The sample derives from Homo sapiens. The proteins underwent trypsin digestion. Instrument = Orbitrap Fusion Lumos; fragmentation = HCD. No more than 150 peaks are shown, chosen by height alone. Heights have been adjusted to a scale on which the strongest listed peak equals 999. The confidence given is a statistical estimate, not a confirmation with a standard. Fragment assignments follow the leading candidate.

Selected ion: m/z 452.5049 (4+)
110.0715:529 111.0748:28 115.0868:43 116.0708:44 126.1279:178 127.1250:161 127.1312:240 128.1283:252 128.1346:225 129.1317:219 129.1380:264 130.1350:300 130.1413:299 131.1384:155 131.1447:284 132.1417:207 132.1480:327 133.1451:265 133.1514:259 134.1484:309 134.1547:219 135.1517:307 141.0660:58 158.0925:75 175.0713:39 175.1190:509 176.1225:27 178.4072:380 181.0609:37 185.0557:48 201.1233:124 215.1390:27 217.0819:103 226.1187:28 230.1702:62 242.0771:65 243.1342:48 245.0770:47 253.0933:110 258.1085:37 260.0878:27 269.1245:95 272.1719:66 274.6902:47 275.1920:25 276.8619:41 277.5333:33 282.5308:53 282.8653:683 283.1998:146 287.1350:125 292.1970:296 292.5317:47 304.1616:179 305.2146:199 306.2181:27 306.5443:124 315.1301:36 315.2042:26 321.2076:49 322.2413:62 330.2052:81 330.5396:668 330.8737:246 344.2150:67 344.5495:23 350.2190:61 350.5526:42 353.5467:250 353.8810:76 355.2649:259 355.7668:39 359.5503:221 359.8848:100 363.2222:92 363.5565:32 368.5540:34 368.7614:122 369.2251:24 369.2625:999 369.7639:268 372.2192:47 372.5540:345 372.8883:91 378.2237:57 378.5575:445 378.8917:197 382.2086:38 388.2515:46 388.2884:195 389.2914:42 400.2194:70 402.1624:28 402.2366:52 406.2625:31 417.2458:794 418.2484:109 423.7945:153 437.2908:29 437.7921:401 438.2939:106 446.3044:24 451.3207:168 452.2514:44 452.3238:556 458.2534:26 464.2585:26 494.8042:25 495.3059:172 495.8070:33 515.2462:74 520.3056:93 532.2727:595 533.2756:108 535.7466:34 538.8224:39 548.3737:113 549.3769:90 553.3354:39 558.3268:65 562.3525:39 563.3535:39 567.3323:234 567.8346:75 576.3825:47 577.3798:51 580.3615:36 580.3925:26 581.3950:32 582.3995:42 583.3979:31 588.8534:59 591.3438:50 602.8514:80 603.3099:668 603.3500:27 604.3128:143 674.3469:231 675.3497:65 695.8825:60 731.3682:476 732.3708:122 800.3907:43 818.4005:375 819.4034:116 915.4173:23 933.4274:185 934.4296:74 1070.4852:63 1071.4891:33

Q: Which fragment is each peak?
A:
| m/z | ion |
|---|---|
| 175.1190 | y1 +R |
| 304.1616 | y2 +E |
| 417.2458 | y3 +L |
| 532.2727 | y4 +D |
| 603.3099 | y5 +A |
| 674.3469 | y6 +A |
| 731.3682 | y7 +G |
| 818.4005 | y8 +S |
| 933.4274 | y9 +D |
| 1070.4852 | y10 +H |
| 535.7466 | y10(2+) |
| 369.2625 | b1(2+) +(+304.21)-K(+304.21) |
| 437.7921 | b2(2+) +H |
| 292.1970 | b2(3+) |
| 495.3059 | b3(2+) +D |
| 330.5396 | b3(3+) |
| 538.8224 | b4(2+) +S |
| 359.5503 | b4(3+) |
| 567.3323 | b5(2+) +G |
| 378.5575 | b5(3+) |
| 602.8514 | b6(2+) +A |
| 402.2366 | b6(3+) |
| 695.8825 | b8(2+) +AD |
| 464.2585 | b8(3+) |
| 158.0925 | y1-NH3 |
| 287.1350 | y2-NH3 |
| 400.2194 | y3-NH3 |
| 515.2462 | y4-NH3 |
| 800.3907 | y8-H2O |
| 915.4173 | y9-H2O |
| 558.3268 | b5-H2O(2+) |
| 215.1390 | int. LE-CO |
| 242.0771 | int. DSG-H2O |
| 243.1342 | int. LE |
| 253.0933 | int. HD |
| 258.1085 | int. AAD |
| 260.0878 | int. DSG |
| 315.1301 | int. GAAD |
| 110.0715 | imm H |
| 305.2146 | whole tag |
| 126.1279 | reporter ion |
| 127.1250 | reporter ion |
| 127.1312 | reporter ion |
| 128.1283 | reporter ion |
| 128.1346 | reporter ion |
| 129.1317 | reporter ion |
| 129.1380 | reporter ion |
| 130.1350 | reporter ion |
| 130.1413 | reporter ion |
| 131.1384 | reporter ion |
| 131.1447 | reporter ion |
| 132.1417 | reporter ion |
| 132.1480 | reporter ion |
| 133.1451 | reporter ion |
| 133.1514 | reporter ion |
| 134.1484 | reporter ion |
| 134.1547 | reporter ion |
| 135.1517 | reporter ion |
| 111.0748 | imm H iso1 |
| 176.1225 | y1 iso1 |
| 292.5317 | b2(3+) iso1 |
| 306.2181 | whole tag iso1 |
| 330.8737 | b3(3+) iso1 |
| 359.8848 | b4(3+) iso1 |
| 369.7639 | b1(2+) iso1 |
| 378.8917 | b5(3+) iso1 |
| 418.2484 | y3 iso1 |
| 438.2939 | b2(2+) iso1 |
| 495.8070 | b3(2+) iso1 |
| 533.2756 | y4 iso1 |
| 567.8346 | b5(2+) iso1 |
| 603.3500 | b6(2+) iso1 |
| 604.3128 | y5 iso1 |
| 675.3497 | y6 iso1 |
| 732.3708 | y7 iso1 |
| 819.4034 | y8 iso1 |
| 934.4296 | y9 iso1 |
| 1071.4891 | y10 iso1 |

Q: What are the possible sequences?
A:
- (+304.21)-K(+304.21)HDSGAADLER - confident